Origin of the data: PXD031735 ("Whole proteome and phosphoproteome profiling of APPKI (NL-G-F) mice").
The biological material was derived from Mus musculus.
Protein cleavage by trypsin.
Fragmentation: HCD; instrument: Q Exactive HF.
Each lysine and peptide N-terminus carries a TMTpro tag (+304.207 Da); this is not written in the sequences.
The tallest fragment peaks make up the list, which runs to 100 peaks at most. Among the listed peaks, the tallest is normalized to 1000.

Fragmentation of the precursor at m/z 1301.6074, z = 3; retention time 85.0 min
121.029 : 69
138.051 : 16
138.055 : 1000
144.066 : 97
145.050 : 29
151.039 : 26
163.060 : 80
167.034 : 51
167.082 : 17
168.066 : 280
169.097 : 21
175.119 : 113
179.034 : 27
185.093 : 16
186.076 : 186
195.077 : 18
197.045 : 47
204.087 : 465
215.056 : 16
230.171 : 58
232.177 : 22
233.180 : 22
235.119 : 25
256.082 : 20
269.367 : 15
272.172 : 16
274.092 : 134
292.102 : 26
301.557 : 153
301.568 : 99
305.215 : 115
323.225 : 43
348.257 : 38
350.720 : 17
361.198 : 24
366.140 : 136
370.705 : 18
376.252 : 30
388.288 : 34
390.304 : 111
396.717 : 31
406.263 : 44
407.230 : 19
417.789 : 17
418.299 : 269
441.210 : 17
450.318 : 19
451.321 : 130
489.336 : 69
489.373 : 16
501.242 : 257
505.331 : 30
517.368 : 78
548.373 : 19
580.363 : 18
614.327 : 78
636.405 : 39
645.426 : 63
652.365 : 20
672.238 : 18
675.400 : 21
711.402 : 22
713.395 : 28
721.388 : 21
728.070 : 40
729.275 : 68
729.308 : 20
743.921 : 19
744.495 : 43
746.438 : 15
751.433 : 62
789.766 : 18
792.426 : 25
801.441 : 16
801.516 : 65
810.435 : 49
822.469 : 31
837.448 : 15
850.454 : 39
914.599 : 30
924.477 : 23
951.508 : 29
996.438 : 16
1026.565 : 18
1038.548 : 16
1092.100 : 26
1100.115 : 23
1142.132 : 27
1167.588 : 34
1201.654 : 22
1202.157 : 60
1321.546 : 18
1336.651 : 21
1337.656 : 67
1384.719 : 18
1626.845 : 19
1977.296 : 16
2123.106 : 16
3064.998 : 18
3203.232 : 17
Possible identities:
* LVQVGIYNGTHVIPNDR carrying about 1703 Da of N-glycan of unsettled composition, taking the precursor as the M+1 isotope peak (0.90)
Measured neutral mass: 3901.800 Da
What each peak is: {"175.12": "y1", "501.24": "y4", "614.33": "y5", "713.40": "y6", "850.45": "y7", "951.51": "y8", "418.30": "b1", "517.37": "b2", "645.43": "b3", "744.50": "b4", "801.52": "b5", "914.60": "b6", "743.92": "b11^2", "390.30": "a1", "489.37": "a2", "138.06": "ox HexNAc fragment", "144.07": "ox HexNAc fragment", "168.07": "ox HexNAc-2H2O", "186.08": "ox HexNAc-H2O", "204.09": "ox HexNAc", "366.14": "ox HexHexNAc", "801.44": "Y1^3", "1100.12": "Y0^2", "1201.65": "Y1^2", "305.22": "whole tag", "1202.16": "Y1^2 13C"}